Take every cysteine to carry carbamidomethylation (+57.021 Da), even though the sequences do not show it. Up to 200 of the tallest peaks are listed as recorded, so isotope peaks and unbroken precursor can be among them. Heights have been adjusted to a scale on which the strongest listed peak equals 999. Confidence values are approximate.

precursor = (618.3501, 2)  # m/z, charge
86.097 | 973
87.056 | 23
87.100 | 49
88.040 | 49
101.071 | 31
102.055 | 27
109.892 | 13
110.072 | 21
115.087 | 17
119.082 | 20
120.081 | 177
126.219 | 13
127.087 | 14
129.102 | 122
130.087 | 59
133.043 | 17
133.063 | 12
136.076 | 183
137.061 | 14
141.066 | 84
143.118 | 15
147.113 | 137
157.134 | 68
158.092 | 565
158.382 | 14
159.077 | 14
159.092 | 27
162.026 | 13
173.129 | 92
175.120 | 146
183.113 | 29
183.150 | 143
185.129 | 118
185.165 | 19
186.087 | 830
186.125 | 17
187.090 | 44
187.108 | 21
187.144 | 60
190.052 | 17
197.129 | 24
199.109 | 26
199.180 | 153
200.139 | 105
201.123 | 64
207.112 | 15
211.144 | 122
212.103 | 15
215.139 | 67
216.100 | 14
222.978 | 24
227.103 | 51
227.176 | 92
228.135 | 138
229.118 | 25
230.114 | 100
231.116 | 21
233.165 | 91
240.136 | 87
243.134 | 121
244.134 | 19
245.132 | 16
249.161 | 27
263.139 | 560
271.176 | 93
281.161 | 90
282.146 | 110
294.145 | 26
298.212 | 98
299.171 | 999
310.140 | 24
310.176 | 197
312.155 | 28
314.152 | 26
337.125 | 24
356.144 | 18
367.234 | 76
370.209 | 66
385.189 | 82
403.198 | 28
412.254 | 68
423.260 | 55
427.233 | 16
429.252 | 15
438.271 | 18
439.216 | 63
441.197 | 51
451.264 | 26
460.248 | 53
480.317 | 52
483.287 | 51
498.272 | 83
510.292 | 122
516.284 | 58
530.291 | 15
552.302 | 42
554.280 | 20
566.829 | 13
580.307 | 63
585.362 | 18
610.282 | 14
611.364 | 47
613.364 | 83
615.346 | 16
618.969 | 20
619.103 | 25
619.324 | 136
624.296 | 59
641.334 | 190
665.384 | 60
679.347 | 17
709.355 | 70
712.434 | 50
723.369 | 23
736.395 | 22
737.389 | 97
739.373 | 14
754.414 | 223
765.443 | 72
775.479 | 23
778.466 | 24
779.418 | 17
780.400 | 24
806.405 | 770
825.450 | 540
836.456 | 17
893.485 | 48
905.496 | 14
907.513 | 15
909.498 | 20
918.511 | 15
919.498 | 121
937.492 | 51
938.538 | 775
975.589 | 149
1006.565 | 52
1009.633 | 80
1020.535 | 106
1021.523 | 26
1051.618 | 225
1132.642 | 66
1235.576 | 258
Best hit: QTVEIIIYEK
Estimated probability: 0.85
Alternative assignments: another sequence or form (0.15)
Share of listed intensity explained: 15% | Bond coverage: 7 of 9 | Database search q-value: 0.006 | Residues the ladder does not order: Q1-T2, Y8-E9
Labelled peaks: {"86.097": "imm L/I", "136.076": "imm Y", "147.113": "y1", "129.102": "y1-H2O", "230.114": "b2", "439.216": "y3", "665.384": "y5", "130.087": "y1-NH3", "1006.565": "y8", "441.197": "b4-NH3", "87.100": "imm L/I isotope", "552.302": "y4", "101.071": "a1", "312.155": "b3-NH3", "102.055": "imm E", "778.466": "y6", "231.116": "b2 isotope", "554.280": "b5-NH3", "212.103": "b2-H2O", "907.513": "y7"}

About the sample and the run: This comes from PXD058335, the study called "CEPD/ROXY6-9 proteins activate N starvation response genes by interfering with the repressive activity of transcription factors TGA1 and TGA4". Biological source: Arabidopsis thaliana. Experimental condition: strain: Col-0; material: root; treatment: biotin 150 µM, 1 h; extract: streptavidin pull-down of biotinylated proteins. Digestion protease: trypsin. The instrument in this experiment was Q Exactive HF. These are deconvoluted peaks, so an ion of higher charge, the precursor included, can appear at its 1+ m/z.